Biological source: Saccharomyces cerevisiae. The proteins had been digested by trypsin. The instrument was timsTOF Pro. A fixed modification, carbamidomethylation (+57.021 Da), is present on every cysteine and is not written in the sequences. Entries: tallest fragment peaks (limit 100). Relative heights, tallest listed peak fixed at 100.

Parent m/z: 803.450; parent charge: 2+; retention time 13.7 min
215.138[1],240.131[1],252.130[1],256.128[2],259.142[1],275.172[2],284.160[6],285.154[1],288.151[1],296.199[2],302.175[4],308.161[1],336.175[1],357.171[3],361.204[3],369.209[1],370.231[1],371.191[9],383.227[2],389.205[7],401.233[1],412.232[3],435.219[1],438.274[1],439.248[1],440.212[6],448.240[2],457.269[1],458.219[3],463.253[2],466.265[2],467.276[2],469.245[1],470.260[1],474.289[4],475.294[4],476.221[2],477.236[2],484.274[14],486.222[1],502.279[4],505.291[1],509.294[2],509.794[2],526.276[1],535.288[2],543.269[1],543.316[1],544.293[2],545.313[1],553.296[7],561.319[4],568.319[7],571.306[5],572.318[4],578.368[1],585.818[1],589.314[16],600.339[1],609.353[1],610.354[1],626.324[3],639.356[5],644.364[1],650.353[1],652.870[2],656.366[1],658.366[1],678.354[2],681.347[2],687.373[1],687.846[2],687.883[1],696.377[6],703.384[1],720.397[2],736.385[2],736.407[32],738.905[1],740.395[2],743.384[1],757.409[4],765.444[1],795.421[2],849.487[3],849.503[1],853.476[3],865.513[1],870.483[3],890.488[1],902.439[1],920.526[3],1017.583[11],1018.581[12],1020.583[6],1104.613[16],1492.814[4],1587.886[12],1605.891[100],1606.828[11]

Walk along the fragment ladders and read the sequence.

Neutral mass 1604.885 Da (precursor m/z 803.450, 2+).

y ladder as read from the C-terminus, with water plus a proton (19.018) as the base:
y2 275.172: +256.154 = a mass that would fit K + Q
y3 412.232: +137.060 = H
y(n) 568.319: +156.087 = a mass that would fit R, or G + V
y(n) 639.356: +71.037 = A
y(n) 736.407: +97.051 = P
y(n) 849.487: +113.080 = L/I
y(n) 920.526: +71.039 = A
y(n) 1017.583: +97.057 = P
y(n) 1104.613: +87.030 = S
y(n) 1492.814: +388.201 = a gap, left open
Gap between the last y ion and the whole peptide (MH+): 113.08 = L/I

b series, N-terminal residue first, counted from a proton (1.007):
b2 215.138: +214.131 = a mass that would fit L/I + T
b3 302.175: +87.037 = S
b4 389.205: +87.030 = S
b5 502.279: +113.074 = L/I
b6 589.314: +87.035 = S
b8 757.409: +168.095 = a mass that would fit A + P
b9 870.483: +113.074 = L/I

Given the precursor mass, the b ion at 215.138 and the y ion at 1492.814 break bonds that are 101.05 apart: T

Combined: LTSSLSPALPA(156.087 Da)H(256.154 Da). These steps give only the mass of each gap. L = Leu or Ile.

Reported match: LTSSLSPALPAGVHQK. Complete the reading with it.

GV accounts for the 156.087 gap (calc. 156.090).
QK accounts for the 256.154 gap (calc. 256.154).
Calculated mass 1604.889 Da; observed 1604.885 Da.

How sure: 0.99
Explained peaks: 275.172 = y2, 412.232 = y3, 568.319 = y5, 639.356 = y6, 736.407 = y7, 849.487 = y8, 920.526 = y9, 1017.583 = y10, 509.294 = y10++, 1104.613 = y11, 609.353 = y12++, 652.870 = y13++, 696.377 = y14++, 1492.814 = y15, 215.138 = b2, 302.175 = b3, 389.205 = b4, 502.279 = b5, 589.314 = b6, 757.409 = b8, 870.483 = b9, 544.293 = y11-NH3++, 600.339 = y12-H2O++, 644.364 = y13-NH3++, 687.373 = y14-H2O++, 687.883 = y14-NH3++, 284.160 = b3-H2O, 371.191 = b4-H2O, 484.274 = b5-H2O, 571.306 = b6-H2O, 1020.583 = b11-H2O, 474.289 = a5, 561.319 = a6, 1605.891 = precursor, 256.128 = internal SPA, 509.794 = y10++ isotope, 1018.581 = y10 isotope